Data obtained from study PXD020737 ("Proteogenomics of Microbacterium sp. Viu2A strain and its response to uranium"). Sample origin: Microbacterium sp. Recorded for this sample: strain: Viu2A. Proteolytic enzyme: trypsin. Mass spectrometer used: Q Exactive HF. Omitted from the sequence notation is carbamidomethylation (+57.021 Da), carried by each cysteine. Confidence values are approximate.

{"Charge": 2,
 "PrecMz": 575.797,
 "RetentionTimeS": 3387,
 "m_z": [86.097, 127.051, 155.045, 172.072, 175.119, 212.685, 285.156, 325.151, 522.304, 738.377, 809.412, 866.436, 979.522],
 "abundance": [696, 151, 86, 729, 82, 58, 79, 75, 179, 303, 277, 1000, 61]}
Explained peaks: 175.12 [y1 +R], 522.30 [y4 +FVT], 738.38 [y6 +SE], 809.41 [y7 +A], 866.44 [y8 +G], 979.52 [y9 +I], 172.07 [b2 +GN], 285.16 [b3 +I], 155.05 [b2-NH3], 325.15 [b4-NH3], 86.10 [L/I immonium]
Possible identities:
  GNIGASEFVTR | almost certain, 99%
Calculated monoisotopic mass: 1149.5778 Da
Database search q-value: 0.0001
Protein match: Phenylalanine--tRNA ligase beta subunit (pheT, A0AAD3X3G0)
Precursor neutral mass: 1149.579 Da